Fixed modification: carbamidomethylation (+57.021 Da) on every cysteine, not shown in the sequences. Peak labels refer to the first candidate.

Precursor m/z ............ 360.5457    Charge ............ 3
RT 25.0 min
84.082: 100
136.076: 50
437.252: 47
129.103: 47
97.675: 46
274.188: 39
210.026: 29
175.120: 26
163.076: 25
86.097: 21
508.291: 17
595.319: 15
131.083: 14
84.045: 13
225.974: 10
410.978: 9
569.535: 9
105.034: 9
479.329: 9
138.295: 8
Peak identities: {"175.12": "y1 +R", "274.19": "y2 +V", "437.25": "y3 +Y", "508.29": "y4 +A", "595.32": "y5 +S", "129.10": "b2^2+ +KK", "84.05": "imm. E-18", "84.08": "imm. K-17", "136.08": "imm. Y"}
Best candidate: KKEVSAYVR (99%)
Molecular formula: C48H82N14O14
Calculated mass: 1078.6135 Da
Precursor error: +1.6 ppm
Share of listed intensity explained: 65%
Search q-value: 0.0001

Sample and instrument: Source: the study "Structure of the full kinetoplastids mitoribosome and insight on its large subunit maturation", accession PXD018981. Species listed for the study: Leishmania tarentolae and Trypanosoma cruzi cruzi. Digested with trypsin. The peptide ions were fragmented by HCD; the mass spectrometer was Q Exactive.